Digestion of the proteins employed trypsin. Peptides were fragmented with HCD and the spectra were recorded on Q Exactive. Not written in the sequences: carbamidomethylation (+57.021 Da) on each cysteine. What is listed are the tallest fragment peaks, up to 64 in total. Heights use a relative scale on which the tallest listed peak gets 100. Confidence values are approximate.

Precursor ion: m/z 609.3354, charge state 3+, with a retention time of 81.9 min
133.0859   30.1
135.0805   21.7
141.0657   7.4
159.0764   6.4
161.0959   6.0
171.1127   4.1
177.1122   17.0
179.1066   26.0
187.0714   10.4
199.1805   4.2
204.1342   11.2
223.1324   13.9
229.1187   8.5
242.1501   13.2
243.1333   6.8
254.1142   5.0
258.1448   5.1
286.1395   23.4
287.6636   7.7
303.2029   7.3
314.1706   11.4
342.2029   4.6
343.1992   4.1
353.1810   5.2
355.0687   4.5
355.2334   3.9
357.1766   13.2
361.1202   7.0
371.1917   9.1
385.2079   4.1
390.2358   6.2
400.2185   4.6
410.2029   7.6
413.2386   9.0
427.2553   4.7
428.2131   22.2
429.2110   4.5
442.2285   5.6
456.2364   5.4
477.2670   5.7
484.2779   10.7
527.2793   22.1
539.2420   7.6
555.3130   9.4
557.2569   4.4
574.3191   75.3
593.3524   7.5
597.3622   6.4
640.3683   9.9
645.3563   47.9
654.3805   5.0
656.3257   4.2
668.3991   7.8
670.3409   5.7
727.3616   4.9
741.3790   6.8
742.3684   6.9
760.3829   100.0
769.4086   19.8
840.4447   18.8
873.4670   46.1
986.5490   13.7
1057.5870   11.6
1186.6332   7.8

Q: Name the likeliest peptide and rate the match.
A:
1) ADVAAVIEALIDAPSSVGK [0.99]

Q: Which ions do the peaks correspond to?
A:
* 159.0764 = a2+
* 171.1127 = int. VA
* 187.0714 = b2+
* 204.1342 = y2+
* 229.1187 = int. ID
* 242.1501 = int. VAA
* 243.1333 = int. IE
* 258.1448 = a3+
* 286.1395 = b3+
* 287.6636 = y6++
* 303.2029 = y3+
* 314.1706 = int. IEA
* 342.2029 = int. VIE
* 355.2334 = int. AAVI
* 357.1766 = b4+
* 371.1917 = int. PSSV
* 390.2358 = y4+
* 400.2185 = a5+
* 410.2029 = b5-H2O+
* 413.2386 = int. AVIE
* 427.2553 = int. IEAL
* 428.2131 = b5+
* 477.2670 = y5+
* 527.2793 = b6+
* 574.3191 = y6+
* 640.3683 = b7+
* 645.3563 = y7+
* 742.3684 = y8-H2O+
* 760.3829 = y8+
* 769.4086 = b8+
* 840.4447 = b9+
* 873.4670 = y9+
* 986.5490 = y10+
* 1057.5870 = y11+
* 1186.6332 = y12+

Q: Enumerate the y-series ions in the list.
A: y2, y3, y4, y5, y6, y7, y8, y9, y10, y11 and y12.